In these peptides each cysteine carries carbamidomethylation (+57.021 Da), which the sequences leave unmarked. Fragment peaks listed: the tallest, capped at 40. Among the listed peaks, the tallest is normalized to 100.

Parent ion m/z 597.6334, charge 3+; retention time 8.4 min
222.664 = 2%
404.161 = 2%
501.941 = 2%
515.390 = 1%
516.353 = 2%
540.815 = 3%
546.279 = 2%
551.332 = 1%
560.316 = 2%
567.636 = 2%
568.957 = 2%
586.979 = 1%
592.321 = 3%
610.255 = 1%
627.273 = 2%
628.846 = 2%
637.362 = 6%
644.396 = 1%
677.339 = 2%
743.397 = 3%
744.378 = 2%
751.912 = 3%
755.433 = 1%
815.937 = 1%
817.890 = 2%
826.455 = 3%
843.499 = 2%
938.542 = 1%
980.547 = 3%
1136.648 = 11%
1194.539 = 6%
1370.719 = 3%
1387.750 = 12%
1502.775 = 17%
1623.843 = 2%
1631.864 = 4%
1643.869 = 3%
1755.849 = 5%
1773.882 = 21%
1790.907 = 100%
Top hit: CKDNHGVHAQEALRR
Confidence: 90%
Formula: C72H119N29O23S | Matched intensity: 68% | Cleavages seen: 8 of 14 | Measured neutral mass: 1789.878 Da | Order not fixed by the main ion series: G6-V7, A9-Q10, E11-R15
Annotation:
mz,ion
404.161,b3
560.316,y10-NH3 2+
628.846,y11-NH3 2+
637.362,y11 2+
644.396,y5
755.433,y6-NH3
815.937,y14 2+
826.455,y7-NH3
843.499,y7
980.547,y8
1136.648,y10
1370.719,y12-NH3
1387.750,y12
1502.775,y13
1790.907,precursor

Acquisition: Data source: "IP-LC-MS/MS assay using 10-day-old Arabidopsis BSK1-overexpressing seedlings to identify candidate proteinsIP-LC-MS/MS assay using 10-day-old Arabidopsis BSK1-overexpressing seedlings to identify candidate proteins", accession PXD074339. The biological source of the sample is Arabidopsis thaliana. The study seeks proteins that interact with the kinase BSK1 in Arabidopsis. Recorded for this sample: material: seedlings; time: 10 days; extract: anti-GFP immunoprecipitation. The peptides come from proteins digested with trypsin. The instrument in this experiment was timsTOF Pro; ions were fragmented by CID.